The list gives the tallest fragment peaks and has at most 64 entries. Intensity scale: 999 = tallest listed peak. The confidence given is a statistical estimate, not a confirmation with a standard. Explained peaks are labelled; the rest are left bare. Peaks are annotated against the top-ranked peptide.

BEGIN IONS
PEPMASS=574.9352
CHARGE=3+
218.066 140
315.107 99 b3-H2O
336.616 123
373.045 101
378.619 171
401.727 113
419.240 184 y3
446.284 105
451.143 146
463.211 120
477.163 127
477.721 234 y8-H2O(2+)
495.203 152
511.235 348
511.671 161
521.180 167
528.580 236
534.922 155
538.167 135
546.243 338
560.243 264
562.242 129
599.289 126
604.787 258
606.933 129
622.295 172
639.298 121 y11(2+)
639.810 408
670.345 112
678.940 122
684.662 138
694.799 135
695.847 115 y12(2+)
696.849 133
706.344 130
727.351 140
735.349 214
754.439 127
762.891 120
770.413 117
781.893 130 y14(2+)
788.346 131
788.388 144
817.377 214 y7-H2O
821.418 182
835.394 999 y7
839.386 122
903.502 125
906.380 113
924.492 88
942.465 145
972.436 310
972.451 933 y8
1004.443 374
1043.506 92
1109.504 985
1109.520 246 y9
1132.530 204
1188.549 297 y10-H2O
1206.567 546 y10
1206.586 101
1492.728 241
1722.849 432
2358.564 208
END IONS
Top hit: C(cam)ATIAPHHTAEDMLR (0.99)
Modifications: carbamidomethylation on C1
Elemental formula: C71H115N23O23S2
Precursor mass error: -8.1 ppm
Intensity explained: 30%
Bonds covered: 8 of 14
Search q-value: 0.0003
Species: Mus musculus

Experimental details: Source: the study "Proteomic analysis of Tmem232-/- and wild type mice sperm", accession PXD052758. In terms of species, the sample is from Mus musculus. Sample details: material: sperm from caudal epididymis; time: 8 weeks old; multiplexed genotypes: Tmem232 knockout and wild type. Protease: trypsin. Instrument | timsTOF Pro. Fragments with a clear isotope pattern were recalculated as singly charged ions.